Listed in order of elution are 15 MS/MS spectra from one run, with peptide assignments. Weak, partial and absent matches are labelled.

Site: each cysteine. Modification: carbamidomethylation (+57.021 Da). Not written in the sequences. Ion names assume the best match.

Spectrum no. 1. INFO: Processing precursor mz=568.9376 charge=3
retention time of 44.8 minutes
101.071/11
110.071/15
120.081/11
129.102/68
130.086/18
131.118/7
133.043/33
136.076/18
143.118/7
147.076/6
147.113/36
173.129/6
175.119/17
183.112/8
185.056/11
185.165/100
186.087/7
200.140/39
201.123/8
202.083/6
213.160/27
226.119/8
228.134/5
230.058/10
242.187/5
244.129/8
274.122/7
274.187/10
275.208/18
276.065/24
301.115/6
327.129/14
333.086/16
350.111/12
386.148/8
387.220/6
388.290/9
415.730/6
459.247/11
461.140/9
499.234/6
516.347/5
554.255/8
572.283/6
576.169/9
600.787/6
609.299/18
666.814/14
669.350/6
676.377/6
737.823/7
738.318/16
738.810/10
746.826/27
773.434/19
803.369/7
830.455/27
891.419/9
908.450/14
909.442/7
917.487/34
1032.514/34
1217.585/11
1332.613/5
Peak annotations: no ion series assigned
Assignment: no confident match
Measured neutral mass: 1703.791 Da

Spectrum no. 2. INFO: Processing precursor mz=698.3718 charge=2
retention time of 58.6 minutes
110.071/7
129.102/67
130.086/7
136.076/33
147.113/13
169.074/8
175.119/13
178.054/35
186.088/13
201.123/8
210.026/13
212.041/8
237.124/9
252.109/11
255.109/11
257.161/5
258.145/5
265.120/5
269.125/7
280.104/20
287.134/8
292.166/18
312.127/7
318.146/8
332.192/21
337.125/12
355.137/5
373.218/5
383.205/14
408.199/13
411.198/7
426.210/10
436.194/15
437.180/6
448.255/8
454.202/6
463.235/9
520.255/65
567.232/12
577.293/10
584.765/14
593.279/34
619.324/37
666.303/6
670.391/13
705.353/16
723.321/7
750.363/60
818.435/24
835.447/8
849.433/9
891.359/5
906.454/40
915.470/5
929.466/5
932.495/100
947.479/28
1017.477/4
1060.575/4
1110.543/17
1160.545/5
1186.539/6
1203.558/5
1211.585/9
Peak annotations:
y1: 175.119
y7: 835.447
y8: 932.495
y9: 1060.575
y8-NH3: 915.470
b3-H2O: 318.146
imm Y: 136.076
Assignment: ATYKPGQTINFR
Posterior probability: 80%
Measured neutral mass: 1394.729 Da
Probable second peptide in the scan: ANTYELQESSVR, 2+, precursor 698.84. Ions: b2 186.088, b3 287.134, y4 448.255, y5 577.293, y6 705.353, y7 818.435, y8 947.479, y9 1110.543, y10 1211.585

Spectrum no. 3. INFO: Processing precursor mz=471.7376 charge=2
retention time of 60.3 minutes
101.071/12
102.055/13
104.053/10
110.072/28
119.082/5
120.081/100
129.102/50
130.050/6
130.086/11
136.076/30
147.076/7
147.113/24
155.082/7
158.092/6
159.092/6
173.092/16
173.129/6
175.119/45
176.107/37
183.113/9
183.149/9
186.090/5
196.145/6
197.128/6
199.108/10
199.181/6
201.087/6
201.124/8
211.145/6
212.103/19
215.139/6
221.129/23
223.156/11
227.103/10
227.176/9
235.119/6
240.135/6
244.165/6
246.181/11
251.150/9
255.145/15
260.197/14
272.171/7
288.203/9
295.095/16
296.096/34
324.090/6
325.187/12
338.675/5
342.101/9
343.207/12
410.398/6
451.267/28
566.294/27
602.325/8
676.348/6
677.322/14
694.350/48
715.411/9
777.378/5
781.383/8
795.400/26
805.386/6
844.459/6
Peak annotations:
y1: 175.119
y2: 288.203
y3: 451.267
y4: 566.294
y5: 694.350
y6: 795.400
y1-NH3: 158.092
y5-H2O: 676.348
y5-NH3: 677.322
y5-H2O++: 338.675
a2: 221.129
imm Q: 101.071
imm F: 120.081
imm Y: 136.076
Assignment: FTQDYIR
Posterior probability: 98%
Measured neutral mass: 941.461 Da

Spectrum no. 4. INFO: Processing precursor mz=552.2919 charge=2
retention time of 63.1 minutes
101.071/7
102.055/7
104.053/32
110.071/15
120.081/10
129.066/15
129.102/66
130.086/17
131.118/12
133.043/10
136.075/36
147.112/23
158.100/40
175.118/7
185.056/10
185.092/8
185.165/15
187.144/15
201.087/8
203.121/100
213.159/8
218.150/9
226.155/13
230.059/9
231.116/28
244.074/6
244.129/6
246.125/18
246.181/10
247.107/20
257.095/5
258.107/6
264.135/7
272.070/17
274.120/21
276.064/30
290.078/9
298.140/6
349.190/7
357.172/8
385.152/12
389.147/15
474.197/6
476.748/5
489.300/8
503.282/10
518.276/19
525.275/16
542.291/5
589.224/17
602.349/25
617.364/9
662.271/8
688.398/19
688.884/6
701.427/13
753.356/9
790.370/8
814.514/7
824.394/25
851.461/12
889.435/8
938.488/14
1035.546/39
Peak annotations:
y1: 147.112
y2: 246.181
y4: 503.282
y5: 602.349
y6: 701.427
y7: 814.514
b2: 290.078
y1-H2O: 129.102
y1-NH3: 130.086
b2-H2O: 272.070
b3-H2O: 385.152
a1: 102.055
imm Q: 101.071
imm C(cam): 133.043
Assignment: ECLVVEQVK
Posterior probability: 90%
Protein: Uncharacterized protein (DPMN_009312, A0A9D4MWS3)
Measured neutral mass: 1102.569 Da

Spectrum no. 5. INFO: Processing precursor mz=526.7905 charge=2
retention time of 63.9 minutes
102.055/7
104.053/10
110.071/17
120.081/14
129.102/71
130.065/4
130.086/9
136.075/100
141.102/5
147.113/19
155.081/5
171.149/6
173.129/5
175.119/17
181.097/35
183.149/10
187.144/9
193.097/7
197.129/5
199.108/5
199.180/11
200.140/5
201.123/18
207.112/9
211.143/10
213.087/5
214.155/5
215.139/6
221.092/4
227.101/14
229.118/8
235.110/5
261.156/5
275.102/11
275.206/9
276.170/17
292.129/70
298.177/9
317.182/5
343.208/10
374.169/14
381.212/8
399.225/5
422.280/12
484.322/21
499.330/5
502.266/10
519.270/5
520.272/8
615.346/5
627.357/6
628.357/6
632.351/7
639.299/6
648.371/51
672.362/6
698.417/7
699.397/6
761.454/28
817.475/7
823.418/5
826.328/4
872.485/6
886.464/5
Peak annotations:
y1: 147.113
y2: 275.206
y3: 422.280
y5: 648.371
y6: 761.454
b2: 292.129
b4: 502.266
y1-H2O: 129.102
y1-NH3: 130.086
y7-NH3: 872.485
b2-NH3: 275.102
int IP-CO: 183.149
int PE-CO: 199.108
int IP: 211.143
int PE: 227.101
int FK: 276.170
int PEF: 374.169
imm E: 102.055
imm F: 120.081
imm Y: 136.075
Assignment: YQIPEFKK
Posterior probability: 95%
Protein: AB hydrolase-1 domain-containing protein (DPMN_107648, A0A9D4K7C2)
Measured neutral mass: 1051.566 Da

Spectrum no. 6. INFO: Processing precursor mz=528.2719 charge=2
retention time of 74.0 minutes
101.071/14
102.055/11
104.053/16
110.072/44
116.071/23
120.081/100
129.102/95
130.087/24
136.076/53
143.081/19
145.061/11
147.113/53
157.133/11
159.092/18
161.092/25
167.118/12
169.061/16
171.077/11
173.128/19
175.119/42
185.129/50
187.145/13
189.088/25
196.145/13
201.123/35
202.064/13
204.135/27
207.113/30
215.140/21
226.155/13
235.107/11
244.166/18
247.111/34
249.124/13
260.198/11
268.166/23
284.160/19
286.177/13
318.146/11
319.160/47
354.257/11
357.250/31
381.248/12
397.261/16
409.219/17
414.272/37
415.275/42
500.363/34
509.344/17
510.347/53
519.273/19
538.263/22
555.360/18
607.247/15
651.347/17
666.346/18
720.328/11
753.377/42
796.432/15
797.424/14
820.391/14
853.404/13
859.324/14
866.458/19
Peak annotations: no ion series assigned
Assignment: no confident match
Measured neutral mass: 1054.529 Da

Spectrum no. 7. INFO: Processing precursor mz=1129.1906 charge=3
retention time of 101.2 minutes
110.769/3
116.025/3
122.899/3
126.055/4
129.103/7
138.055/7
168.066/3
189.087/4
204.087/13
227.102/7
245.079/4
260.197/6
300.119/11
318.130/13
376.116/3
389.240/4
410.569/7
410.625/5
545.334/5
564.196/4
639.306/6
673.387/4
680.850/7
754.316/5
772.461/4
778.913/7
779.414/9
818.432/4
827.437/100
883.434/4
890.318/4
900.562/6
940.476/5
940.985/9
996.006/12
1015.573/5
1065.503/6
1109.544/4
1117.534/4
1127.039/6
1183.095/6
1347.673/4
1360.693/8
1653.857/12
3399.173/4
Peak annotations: no ion series assigned
Assignment: no reliable match
Measured neutral mass: 3384.550 Da

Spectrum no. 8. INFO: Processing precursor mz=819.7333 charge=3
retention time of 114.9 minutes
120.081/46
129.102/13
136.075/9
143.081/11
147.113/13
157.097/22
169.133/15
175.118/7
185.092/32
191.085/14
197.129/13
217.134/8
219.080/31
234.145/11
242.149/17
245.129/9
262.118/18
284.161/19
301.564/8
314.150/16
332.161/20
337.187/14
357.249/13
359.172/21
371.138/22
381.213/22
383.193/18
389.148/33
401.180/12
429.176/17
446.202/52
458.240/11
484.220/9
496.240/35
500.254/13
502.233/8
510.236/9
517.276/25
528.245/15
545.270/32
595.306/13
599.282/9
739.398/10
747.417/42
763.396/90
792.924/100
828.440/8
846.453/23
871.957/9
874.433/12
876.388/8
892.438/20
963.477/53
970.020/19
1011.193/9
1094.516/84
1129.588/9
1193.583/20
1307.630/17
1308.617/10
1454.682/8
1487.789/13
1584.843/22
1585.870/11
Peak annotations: no ion series assigned
Assignment: no reliable match
Measured neutral mass: 2456.178 Da

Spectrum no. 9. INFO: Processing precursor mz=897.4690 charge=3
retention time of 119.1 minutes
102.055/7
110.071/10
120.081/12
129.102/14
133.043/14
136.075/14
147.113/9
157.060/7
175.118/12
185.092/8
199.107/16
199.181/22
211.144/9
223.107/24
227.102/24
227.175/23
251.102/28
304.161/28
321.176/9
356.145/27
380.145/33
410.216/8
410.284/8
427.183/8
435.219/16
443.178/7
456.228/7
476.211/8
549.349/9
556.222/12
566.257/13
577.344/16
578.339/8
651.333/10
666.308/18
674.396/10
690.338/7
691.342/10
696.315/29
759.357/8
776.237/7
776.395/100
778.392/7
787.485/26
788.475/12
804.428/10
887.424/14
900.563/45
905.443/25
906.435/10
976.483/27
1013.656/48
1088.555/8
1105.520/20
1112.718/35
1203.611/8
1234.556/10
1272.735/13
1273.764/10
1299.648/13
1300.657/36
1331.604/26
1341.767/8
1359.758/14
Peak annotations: no ion series assigned
Assignment: no reliable match
Measured neutral mass: 2689.385 Da

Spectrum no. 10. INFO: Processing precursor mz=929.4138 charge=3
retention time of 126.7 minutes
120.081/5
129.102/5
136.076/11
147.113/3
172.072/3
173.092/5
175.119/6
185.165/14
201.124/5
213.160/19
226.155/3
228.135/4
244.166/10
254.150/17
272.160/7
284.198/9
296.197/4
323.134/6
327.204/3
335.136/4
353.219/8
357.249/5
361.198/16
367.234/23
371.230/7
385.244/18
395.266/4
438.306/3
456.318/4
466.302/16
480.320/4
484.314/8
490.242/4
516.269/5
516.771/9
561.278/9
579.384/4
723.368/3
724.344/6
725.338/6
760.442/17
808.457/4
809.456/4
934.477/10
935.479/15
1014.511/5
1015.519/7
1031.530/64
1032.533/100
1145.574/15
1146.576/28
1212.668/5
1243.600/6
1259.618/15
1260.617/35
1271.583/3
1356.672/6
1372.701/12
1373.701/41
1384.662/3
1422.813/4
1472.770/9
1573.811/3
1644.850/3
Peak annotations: no ion series assigned
Assignment: not identified
Measured neutral mass: 2785.220 Da
Some peaks fit a peptide that may have been co-isolated: IVATVLNNPPLYAEWR, 2+, precursor 928.51. Ions: y1 175.119, b2 213.160, b3 284.198, y2 361.198, b4 385.244, b5 484.314, y3 490.242, y4 561.278, y5 724.344, y7 934.477, y8 1031.530, y9 1145.574, y10 1259.618, y11 1372.701

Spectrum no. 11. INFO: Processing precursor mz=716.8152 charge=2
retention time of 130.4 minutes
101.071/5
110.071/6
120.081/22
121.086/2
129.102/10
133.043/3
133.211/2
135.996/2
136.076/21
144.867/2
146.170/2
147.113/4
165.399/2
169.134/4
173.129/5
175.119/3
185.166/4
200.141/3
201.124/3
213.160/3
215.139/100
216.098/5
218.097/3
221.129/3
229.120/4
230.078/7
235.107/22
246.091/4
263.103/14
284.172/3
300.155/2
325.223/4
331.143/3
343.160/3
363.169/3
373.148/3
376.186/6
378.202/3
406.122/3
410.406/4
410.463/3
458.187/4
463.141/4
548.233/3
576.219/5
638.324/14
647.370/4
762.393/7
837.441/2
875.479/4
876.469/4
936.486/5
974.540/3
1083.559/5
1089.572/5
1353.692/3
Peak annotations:
y2: 215.139
y3: 378.202
b2: 246.091
b3: 406.122
b4: 463.141
a2: 218.097
int SF: 235.107
int CGI: 331.143
imm F: 120.081
imm C(cam): 133.043
imm Y: 136.076
imm F isotope: 121.086
Assignment: NMCGIASFSSYPV
Posterior probability: 80%
Measured neutral mass: 1431.616 Da

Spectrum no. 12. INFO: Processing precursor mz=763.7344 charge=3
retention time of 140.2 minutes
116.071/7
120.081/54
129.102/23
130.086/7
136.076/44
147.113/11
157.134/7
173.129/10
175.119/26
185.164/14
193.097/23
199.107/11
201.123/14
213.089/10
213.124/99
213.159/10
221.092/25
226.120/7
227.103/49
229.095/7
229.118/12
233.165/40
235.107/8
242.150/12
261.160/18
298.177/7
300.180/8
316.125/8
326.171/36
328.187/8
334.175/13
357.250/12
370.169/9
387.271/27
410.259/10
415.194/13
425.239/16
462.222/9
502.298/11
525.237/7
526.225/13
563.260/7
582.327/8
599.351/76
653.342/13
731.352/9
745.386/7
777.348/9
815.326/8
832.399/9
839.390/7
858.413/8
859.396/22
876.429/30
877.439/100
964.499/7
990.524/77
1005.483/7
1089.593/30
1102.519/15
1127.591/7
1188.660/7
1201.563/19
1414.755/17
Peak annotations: no ion series assigned
Assignment: unidentified
Measured neutral mass: 2288.181 Da

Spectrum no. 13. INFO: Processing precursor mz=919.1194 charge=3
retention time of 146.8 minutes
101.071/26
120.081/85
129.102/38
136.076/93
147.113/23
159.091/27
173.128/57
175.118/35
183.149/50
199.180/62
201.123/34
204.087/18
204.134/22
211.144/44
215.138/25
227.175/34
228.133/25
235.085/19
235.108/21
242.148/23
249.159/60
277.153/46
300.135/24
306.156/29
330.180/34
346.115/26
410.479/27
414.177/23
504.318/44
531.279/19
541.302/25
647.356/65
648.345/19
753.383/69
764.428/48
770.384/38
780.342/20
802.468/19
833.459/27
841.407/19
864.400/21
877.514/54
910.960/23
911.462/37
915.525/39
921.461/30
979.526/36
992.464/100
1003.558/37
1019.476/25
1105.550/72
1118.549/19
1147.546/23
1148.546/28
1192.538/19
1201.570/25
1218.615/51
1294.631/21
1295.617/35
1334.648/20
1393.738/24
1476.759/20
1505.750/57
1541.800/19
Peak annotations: no ion series assigned
Assignment: no reliable match
Measured neutral mass: 2754.336 Da

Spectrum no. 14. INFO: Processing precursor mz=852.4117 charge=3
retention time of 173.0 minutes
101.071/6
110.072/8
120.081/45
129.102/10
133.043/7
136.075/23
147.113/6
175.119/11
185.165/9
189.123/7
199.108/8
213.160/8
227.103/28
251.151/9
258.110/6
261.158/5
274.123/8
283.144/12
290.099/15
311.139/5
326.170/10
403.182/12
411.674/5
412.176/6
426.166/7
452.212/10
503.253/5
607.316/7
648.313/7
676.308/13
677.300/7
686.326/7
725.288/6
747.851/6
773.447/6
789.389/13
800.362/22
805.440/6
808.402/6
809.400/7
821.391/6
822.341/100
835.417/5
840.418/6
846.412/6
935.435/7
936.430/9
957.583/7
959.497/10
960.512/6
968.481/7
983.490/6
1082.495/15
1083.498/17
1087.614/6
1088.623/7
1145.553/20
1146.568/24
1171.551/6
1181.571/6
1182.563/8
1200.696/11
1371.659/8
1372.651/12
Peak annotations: no ion series assigned
Assignment: unassigned
Measured neutral mass: 2554.213 Da

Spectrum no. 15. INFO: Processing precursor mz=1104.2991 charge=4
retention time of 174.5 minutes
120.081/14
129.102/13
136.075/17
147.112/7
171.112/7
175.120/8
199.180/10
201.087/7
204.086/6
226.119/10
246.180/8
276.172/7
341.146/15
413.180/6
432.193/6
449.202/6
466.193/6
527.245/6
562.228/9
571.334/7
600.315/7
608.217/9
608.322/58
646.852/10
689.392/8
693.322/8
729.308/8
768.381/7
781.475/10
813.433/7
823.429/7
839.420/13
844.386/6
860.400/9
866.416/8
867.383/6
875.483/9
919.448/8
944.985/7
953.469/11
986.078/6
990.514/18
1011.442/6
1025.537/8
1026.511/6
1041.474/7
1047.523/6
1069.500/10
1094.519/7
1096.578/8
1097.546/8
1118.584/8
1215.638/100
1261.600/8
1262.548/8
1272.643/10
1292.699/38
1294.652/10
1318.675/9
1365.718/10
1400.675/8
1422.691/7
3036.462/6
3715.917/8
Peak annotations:
y1: 147.112
y2: 246.180
y6: 689.392
y10: 1118.584
y11: 1215.638
y11++: 608.322
b2: 201.087
b4: 449.202
b6: 693.322
b15++: 860.400
b22++: 1261.600
y1-H2O: 129.102
y16-NH3++: 813.433
b5-H2O: 562.228
int GL: 171.112
int PQ: 226.119
int PQD: 341.146
int PQDSV: 527.245
imm F: 120.081
imm Y: 136.075
Assignment: EAFTMIDQNRDGLIDVSDLKEMYSSLGAVPQDSVLQAMVK
Posterior probability: 90%
Protein: EF-hand domain-containing protein (DPMN_165313, A0A9D4EWM5)
Measured neutral mass: 4413.167 Da

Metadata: Sample origin: Dreissena rostriformis bugensis. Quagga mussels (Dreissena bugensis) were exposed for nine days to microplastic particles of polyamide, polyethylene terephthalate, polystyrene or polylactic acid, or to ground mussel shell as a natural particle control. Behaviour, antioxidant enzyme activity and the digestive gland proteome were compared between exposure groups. Enzymatic digestion was performed using trypsin. Spectra were acquired on Q Exactive HF-X.